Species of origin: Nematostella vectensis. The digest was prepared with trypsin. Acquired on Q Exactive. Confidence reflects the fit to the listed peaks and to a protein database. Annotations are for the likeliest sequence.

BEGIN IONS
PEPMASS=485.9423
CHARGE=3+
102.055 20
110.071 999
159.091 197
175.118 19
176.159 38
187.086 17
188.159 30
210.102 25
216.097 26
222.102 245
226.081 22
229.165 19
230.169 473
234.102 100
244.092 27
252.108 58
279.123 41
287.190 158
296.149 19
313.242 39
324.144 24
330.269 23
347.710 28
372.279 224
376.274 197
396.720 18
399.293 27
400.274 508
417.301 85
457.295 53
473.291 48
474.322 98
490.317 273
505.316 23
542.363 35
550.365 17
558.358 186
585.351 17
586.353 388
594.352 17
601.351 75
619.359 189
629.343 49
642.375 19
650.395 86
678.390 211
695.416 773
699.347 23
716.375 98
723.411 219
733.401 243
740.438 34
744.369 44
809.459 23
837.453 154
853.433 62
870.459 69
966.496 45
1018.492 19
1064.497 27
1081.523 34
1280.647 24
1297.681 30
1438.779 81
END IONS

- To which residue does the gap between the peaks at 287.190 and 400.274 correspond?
  Peak-to-peak difference 113.084; matches leucine or isoleucine (L/I), residue mass 113.084.

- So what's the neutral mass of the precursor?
  The neutral mass is 1454.805 Da, from (m/z − 1.00728) × 3.

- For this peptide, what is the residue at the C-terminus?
  Lysine (K)

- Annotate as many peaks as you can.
  376.274 [y1] | 490.317 [y2] | 619.359 [y3] | 733.401 [y4] | 870.459 [y5] | 287.190 [b1] | 400.274 [b2] | 586.353 [b3] | 723.411 [b4] | 837.453 [b5] | 966.496 [b6] | 473.291 [y2-NH3] | 601.351 [y3-H2O] | 716.375 [y4-NH3] | 853.433 [y5-NH3] | 372.279 [a2] | 558.358 [a3] | 695.416 [a4] | 809.459 [a5] | 216.097 [NE-CO internal] | 226.081 [NE-H2O internal] | 244.092 [NE internal] | 252.108 [HN internal] | 296.149 [WH-CO internal] | 324.144 [WH internal] | 102.055 [E immonium] | 110.071 [H immonium] | 159.091 [W immonium] | 230.169 [cleaved tag]

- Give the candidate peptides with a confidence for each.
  {"[TMT6plex]-GIWHNENK[TMT6plex]": "confident, 99%"}